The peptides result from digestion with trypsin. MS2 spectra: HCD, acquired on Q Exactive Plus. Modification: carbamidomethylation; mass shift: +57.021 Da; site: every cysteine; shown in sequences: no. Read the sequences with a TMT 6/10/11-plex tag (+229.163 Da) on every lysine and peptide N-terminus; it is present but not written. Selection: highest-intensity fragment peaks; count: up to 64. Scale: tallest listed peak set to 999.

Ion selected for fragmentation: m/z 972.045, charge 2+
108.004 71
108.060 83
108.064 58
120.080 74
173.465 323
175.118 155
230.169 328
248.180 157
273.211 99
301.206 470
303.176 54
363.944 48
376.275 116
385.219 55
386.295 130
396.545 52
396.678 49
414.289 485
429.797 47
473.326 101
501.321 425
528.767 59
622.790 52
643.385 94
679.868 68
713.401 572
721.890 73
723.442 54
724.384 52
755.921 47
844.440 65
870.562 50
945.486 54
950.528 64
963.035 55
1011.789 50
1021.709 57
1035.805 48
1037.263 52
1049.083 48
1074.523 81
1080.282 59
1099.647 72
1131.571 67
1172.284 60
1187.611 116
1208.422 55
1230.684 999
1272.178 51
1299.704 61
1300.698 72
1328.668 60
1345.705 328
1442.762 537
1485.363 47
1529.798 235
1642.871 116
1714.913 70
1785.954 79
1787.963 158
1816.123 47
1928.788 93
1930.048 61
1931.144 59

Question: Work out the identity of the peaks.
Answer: {"175.118": "y1", "230.169": "cleaved tag", "273.211": "a1", "301.206": "b1", "303.176": "y3", "385.219": "y4-NH3", "386.295": "a2", "414.289": "b2", "473.326": "a3", "501.321": "b3", "643.385": "y7", "713.401": "b5", "721.890": "y14^2+", "844.440": "b6", "945.486": "b7", "963.035": "prec-H2O^2+", "1074.523": "b8", "1099.647": "y11", "1187.611": "b9", "1230.684": "y12", "1300.698": "b10", "1345.705": "y13", "1442.762": "y14", "1529.798": "y15", "1642.871": "y16"}

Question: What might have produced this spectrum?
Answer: AISPN[+0.9840]MTELIGALVGAR
Estimated confidence: firm